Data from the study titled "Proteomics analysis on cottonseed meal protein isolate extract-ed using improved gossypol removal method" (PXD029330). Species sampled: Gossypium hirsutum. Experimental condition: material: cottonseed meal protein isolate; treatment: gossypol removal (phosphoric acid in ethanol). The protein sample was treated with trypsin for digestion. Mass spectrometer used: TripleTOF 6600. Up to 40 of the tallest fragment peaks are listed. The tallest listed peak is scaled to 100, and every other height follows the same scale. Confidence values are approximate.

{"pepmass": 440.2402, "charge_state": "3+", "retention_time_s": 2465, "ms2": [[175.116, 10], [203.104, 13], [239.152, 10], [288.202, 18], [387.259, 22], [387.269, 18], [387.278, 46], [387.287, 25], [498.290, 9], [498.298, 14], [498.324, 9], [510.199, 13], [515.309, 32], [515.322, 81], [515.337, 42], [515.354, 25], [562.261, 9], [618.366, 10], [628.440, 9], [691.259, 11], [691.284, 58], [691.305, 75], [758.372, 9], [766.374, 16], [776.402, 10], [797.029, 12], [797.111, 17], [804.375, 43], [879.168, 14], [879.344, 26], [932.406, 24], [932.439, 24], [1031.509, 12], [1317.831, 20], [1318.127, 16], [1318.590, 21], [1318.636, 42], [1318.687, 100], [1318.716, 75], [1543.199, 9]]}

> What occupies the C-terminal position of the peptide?
That is arginine (R).

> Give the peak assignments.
{"y1": 175.116, "y2": 288.202, "y3": 387.269, "y4": 515.337, "b4": 562.261, "b5": 691.305, "b6": 804.375, "b7": 932.439, "b8": 1031.509, "y4-17": 498.298}

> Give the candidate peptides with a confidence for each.
FREEELQVLR (confidence 0.99)